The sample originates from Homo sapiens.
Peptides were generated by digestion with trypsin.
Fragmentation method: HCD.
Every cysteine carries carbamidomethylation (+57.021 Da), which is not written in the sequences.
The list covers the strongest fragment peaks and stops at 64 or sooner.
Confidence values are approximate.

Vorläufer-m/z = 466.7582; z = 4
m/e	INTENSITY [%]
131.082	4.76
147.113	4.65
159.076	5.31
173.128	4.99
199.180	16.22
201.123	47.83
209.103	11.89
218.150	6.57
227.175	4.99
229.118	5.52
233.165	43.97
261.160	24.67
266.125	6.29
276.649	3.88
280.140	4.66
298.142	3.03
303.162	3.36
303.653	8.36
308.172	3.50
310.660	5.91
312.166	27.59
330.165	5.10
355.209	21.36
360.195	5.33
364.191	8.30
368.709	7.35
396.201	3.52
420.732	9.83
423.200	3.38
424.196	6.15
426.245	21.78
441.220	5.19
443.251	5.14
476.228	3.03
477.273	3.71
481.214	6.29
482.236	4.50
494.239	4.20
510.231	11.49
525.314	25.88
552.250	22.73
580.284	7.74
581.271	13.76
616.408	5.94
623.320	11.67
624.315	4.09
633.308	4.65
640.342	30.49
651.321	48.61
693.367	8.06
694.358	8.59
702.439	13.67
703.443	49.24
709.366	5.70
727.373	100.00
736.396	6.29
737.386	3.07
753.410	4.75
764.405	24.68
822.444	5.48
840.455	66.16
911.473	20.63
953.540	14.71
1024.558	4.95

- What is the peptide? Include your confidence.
  1. ASQHQVLFLLSDVAHAK (prob. 0.99)

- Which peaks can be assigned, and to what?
  a2 = 131.082, y1 = 147.113, b2 = 159.076, internal-LL-CO = 199.180, y2-NH3 = 201.123, internal-AH = 209.103, y2 = 218.150, internal-LL = 227.175, internal-LF-CO = 233.165, internal-LF = 261.160, internal-QH = 266.125, internal-AHA = 280.140, internal-VAH = 308.172, y3 = 355.209, y7^2 = 364.191, a4 = 396.201, y8^2 = 420.732, internal-DVAH = 423.200, b4 = 424.196, y4 = 426.245, y9^2 = 477.273, internal-SQHQ = 481.214, y5 = 525.314, b5 = 552.250, y6-NH3 = 623.320, b6-H2O = 633.308, y6 = 640.342, b6 = 651.321, y7-H2O = 709.366, y7 = 727.373, b7 = 764.405, y8-H2O = 822.444, y8 = 840.455, b8 = 911.473, y9 = 953.540, b9 = 1024.558